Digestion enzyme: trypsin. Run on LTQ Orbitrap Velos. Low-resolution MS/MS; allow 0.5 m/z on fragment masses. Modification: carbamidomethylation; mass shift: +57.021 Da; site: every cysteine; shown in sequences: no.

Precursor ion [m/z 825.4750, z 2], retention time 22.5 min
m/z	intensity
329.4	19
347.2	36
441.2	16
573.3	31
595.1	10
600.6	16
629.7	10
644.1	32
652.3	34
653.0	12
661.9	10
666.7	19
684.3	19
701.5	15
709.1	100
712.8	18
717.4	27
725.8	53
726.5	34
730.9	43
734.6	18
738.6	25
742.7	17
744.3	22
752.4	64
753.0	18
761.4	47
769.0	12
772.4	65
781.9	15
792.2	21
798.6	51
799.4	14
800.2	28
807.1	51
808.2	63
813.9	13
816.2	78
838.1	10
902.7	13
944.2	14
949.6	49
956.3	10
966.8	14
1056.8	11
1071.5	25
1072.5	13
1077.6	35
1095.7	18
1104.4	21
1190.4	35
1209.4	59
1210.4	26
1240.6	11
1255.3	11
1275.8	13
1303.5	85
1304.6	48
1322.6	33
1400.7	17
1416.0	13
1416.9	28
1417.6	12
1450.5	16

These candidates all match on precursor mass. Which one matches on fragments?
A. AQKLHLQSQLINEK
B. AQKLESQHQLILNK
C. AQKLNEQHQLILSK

(C)
b and y ions that find a matching peak: 9 for A, 8 for B and 21 for C.

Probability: 0.99
Labelled peaks:
y3	347.2
b4	441.2
y5	573.3
b11++	652.3
y11++	661.9
b6	684.3
y6	701.5
b12++	709.1
y12++	725.8
b13++	752.4
precursor-H2O++	816.2
b8	949.6
b9	1077.6
y9	1095.7
b10	1190.4
y10	1209.4
y10 M+1	1210.4
b11	1303.5
b11 M+1	1304.6
y11	1322.6
b12	1416.9